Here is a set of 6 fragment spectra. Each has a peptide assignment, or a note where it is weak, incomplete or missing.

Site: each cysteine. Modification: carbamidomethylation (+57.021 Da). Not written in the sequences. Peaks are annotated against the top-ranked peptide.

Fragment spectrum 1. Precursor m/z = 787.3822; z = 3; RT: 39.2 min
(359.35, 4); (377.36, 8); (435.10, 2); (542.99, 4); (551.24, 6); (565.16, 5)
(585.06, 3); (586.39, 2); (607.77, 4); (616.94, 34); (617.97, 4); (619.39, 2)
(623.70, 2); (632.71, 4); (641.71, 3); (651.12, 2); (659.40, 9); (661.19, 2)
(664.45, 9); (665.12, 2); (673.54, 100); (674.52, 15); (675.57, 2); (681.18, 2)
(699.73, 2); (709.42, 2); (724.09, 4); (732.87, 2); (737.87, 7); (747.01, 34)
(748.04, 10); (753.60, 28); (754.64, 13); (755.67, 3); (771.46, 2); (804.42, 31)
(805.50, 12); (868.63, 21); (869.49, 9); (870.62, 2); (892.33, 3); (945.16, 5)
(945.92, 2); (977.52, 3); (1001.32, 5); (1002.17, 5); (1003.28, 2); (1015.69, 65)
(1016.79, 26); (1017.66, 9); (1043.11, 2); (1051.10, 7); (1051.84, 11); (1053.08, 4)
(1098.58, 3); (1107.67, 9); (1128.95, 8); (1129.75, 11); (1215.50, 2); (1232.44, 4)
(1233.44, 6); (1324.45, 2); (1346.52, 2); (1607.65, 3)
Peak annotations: 359.35: y3 | 377.36: y7++ | 551.24: b10++ | 565.16: y10++ | 607.77: b11-H2O++ | 616.94: b11++ | 659.40: b6 | 664.45: b12-H2O++ | 673.54: b12++ | 737.87: b13-H2O++ | 747.01: b13++ | 753.60: y7 | 754.64: y7 isotope | 804.42: b14++ | 868.63: y8 | 869.49: y8 isotope | 1015.69: y9 | 1016.79: y9 isotope | 1051.10: b19++ | 1098.58: b20-H2O++ | 1107.67: b20++ | 1232.44: b11 | 1607.65: b14
First choice: GMEHGM[Oxidation]EPTDMLFDPLALVIK (likely); else GM[Oxidation]EHGMEPTDMLFDPLALVIK (unlikely)
Positional isomers that this scan does not fully resolve.
From protein: Carbon monoxide dehydrogenase (acsE, A0A0U3EME7); Organism: Eubacterium limosum

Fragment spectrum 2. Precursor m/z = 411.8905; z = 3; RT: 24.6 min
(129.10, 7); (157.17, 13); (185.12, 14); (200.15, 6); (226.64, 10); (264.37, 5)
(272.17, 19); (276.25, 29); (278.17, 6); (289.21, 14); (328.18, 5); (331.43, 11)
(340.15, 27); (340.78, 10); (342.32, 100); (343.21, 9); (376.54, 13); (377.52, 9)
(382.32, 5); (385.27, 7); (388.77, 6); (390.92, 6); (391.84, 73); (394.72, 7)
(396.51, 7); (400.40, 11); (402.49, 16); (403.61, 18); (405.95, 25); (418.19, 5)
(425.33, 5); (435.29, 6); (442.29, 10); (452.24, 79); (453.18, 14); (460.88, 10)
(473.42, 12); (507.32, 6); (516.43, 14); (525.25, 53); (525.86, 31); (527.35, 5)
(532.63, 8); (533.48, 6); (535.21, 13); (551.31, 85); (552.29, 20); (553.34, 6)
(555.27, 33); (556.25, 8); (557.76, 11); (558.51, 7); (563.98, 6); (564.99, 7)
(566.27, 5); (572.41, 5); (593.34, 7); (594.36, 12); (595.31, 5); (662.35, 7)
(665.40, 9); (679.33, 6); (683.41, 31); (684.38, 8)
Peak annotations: 157.17: a2 or y1-H2O | 185.12: b2 | 226.64: y3++ | 272.17: y2-NH3 | 276.25: y4++ | 278.17: b6++ | 289.21: y2 | 340.15: y5++ | 342.32: b7++ | 385.27: b4 | 391.84: b8++ | 405.95: parent-H2O+++ | 425.33: y7++ | 442.29: b5 | 452.24: y3 | 453.18: y3 isotope | 460.88: y8++ | 473.42: b9++ | 516.43: y9-H2O++ | 525.25: y9++ | 551.31: y4 | 552.29: y4 isotope | 555.27: b6 | 556.25: b6 isotope | 662.35: y5-NH3 | 665.40: b7-H2O | 679.33: y5 | 683.41: b7 | 684.38: b7 isotope
First choice: AIEAGIQVYNR (confident)
Calculated mass: 1232.6513 Da; Bond coverage: 8 of 10; From protein: Carbon monoxide dehydrogenase (acsE, A0A0U3EME7); Organism: Eubacterium limosum; Residues whose order the peaks leave open: A1-I2, N10-R11

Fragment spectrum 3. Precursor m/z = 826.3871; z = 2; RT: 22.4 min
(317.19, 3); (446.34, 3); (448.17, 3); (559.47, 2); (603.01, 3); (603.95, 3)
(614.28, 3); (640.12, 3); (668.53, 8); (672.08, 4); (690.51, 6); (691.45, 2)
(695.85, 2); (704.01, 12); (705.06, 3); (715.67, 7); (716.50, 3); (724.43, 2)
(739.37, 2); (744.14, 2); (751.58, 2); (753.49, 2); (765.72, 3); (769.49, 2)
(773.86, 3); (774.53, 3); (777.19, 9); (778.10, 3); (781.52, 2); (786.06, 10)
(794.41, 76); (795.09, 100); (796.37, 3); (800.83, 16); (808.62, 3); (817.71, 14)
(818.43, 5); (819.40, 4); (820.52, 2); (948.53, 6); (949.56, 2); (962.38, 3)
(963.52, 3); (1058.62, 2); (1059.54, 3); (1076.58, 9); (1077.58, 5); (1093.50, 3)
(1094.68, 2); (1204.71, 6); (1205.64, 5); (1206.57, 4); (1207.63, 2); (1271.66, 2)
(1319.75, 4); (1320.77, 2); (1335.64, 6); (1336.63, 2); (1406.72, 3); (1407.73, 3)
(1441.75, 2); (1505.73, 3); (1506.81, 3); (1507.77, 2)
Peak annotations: 317.19: y3 | 446.34: y4 | 448.17: b4 | 559.47: y5 | 603.01: y10++ | 690.51: y6 | 691.45: y6 isotope | 704.01: b12++ | 817.71: parent-H2O++ | 948.53: y8 | 949.56: y8 isotope | 962.38: b8 | 1058.62: y9-H2O | 1059.54: y9-NH3 | 1076.58: y9 | 1077.58: y9 isotope | 1093.50: b9 | 1094.68: b9 isotope | 1204.71: y10 | 1205.64: y10 isotope | 1206.57: b10 | 1207.63: b10 isotope | 1319.75: y11 | 1320.77: y11 isotope | 1335.64: b11 | 1336.63: b11 isotope | 1406.72: b12 | 1407.73: b12 isotope | 1505.73: b13
First choice: GM[Oxidation]QDKQEEMLEAVK (confident)
Calculated mass: 1650.7593 Da; Bond coverage: 10 of 13; From protein: Carbon monoxide dehydrogenase (acsE, A0A0U3EME7); Organism: Eubacterium limosum; Residues whose order the peaks leave open: G1-Q3

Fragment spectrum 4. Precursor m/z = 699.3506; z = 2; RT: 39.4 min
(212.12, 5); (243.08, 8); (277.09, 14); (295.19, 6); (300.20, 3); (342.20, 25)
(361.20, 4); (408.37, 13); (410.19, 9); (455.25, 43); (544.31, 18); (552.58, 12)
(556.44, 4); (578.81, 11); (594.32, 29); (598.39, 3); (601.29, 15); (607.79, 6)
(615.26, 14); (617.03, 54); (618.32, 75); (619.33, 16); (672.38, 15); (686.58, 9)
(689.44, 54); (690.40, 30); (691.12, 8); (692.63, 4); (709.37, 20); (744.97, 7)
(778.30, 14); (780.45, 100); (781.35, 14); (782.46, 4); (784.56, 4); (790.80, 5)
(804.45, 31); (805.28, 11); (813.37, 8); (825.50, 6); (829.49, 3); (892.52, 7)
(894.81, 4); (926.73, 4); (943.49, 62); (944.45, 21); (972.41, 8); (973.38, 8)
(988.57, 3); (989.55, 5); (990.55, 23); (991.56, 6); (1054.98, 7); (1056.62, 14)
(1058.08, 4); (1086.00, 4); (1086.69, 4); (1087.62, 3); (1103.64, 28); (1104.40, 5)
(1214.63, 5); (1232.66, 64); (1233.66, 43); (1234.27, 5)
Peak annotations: 212.12: b2-NH3 | 277.09: y2-H2O | 295.19: y2 | 342.20: b3 | 408.37: y3 | 455.25: b4 | 594.32: y5 | 601.29: b5-NH3 | 618.32: b5 | 619.33: b5 isotope | 672.38: b6-NH3 | 689.44: b6 | 709.37: y6 | 780.45: y7 | 781.35: y7 isotope | 804.45: b7 | 805.28: b7 isotope | 943.49: y8 | 944.45: y8 isotope | 990.55: b9 | 991.56: b9 isotope | 1056.62: y9 | 1086.69: b10-NH3 | 1087.62: b10-NH3 isotope | 1103.64: b10 | 1214.63: b11-H2O | 1232.66: b11 | 1233.66: b11 isotope
First choice: NNILYADSVLEF (confident)
Calculated mass: 1396.6874 Da; Bond coverage: 8 of 11; From protein: Carbon monoxide dehydrogenase (acsE, A0A0U3EME7); Organism: Eubacterium limosum; Residues whose order the peaks leave open: N1-I3, S8-V9

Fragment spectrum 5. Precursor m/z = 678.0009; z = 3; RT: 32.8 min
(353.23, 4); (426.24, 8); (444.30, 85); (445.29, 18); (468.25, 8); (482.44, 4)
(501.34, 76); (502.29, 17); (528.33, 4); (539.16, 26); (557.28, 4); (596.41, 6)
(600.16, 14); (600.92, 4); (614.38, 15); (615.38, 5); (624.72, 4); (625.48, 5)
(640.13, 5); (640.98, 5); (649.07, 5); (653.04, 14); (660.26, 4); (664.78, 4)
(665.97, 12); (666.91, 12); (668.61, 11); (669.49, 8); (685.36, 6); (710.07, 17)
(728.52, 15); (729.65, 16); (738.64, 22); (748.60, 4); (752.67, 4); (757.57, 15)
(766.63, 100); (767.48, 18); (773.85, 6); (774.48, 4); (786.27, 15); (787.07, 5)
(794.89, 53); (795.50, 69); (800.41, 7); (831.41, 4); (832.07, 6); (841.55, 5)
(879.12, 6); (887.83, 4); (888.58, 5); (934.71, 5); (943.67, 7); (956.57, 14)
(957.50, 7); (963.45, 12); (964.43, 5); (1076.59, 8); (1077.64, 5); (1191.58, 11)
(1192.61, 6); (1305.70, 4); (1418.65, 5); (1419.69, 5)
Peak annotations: 353.23: b3-H2O | 426.24: y4-H2O | 444.30: y4 | 445.29: y4 isotope | 468.25: b4-H2O | 482.44: b9++ | 501.34: y5 | 502.29: y5 isotope | 539.16: b10++ or b5-H2O | 557.28: b5 | 614.38: y6 or b6 | 653.04: b12++ | 685.36: b7 | 710.07: y13++ or b13++ | 728.52: y7 | 729.65: y14-H2O++ | 738.64: y14++ | 757.57: b14-H2O++ | 766.63: b14++ | 794.89: b15++ | 800.41: b8 | 831.41: y16++ | 841.55: y8 | 956.57: y9 | 957.50: y9 isotope | 963.45: b9 | 964.43: b9 isotope | 1076.59: b10 | 1077.64: b10 isotope | 1191.58: b11 | 1192.61: b11 isotope | 1418.65: b13 | 1419.69: b13 isotope
First choice: EQLDAGADYLDLNIGPAEK (confident)
Calculated mass: 2030.9797 Da; Bond coverage: 11 of 18; From protein: Carbon monoxide dehydrogenase (acsE, A0A0U3EME7); Organism: Eubacterium limosum; Residues whose order the peaks leave open: E1-L3, D4-A5, G6-A7, P16-K19

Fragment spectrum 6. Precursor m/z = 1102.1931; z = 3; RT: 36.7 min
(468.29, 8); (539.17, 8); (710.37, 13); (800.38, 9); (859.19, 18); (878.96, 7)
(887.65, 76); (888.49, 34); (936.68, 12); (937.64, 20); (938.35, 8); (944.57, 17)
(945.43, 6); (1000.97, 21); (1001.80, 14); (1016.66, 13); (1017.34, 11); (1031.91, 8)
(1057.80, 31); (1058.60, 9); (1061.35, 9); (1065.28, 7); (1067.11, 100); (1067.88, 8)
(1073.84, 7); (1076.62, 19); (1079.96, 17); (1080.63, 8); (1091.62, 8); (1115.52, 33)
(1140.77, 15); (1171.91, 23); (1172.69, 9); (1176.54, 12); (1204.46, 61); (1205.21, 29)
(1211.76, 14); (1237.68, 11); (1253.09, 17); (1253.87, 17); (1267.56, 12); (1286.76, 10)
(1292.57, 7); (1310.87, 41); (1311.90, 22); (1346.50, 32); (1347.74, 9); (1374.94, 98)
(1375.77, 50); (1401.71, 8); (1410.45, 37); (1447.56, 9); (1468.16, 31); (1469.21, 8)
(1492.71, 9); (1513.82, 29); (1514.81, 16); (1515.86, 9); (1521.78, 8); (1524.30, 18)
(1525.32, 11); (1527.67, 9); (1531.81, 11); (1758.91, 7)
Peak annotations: 468.29: b4-H2O | 539.17: b5-H2O | 800.38: b8 | 859.19: y15++ | 887.65: y16++ | 1000.97: y18++ | 1016.66: y28+++ | 1057.80: y19++ | 1065.28: b20++ | 1076.62: b10 | 1115.52: y20++ | 1171.91: y21++ | 1176.54: y10 | 1253.09: y22++ | 1310.87: y23++ | 1346.50: y24++ | 1374.94: y25++ | 1410.45: y26++ | 1468.16: y27++ | 1492.71: b27-H2O++ | 1513.82: b14-H2O | 1514.81: b14-H2O isotope | 1524.30: y28++ | 1531.81: b14
First choice: EQLDAGADYLDLNIGPAEKDGEELMQWGVK (confident)
Calculated mass: 3303.5605 Da; Bond coverage: 14 of 29; From protein: Carbon monoxide dehydrogenase (acsE, A0A0U3EME7); Organism: Eubacterium limosum; Residues whose order the peaks leave open: E1-Q2, N13-I14, P16-D20, G21-K30

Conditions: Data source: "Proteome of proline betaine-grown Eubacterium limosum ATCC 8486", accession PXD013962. Sample from Eubacterium limosum. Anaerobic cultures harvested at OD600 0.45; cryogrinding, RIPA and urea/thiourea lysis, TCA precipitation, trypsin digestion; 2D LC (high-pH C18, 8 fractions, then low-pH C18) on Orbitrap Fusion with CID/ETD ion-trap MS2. Conditions of this sample: strain: ATCC 8486; material: cells; medium: defined medium with 50 mM proline betaine; treatment: growth substrate proline betaine. Protein cleavage by trypsin. Recorded on Orbitrap Fusion. Fragment m/z values are accurate only to about 0.5.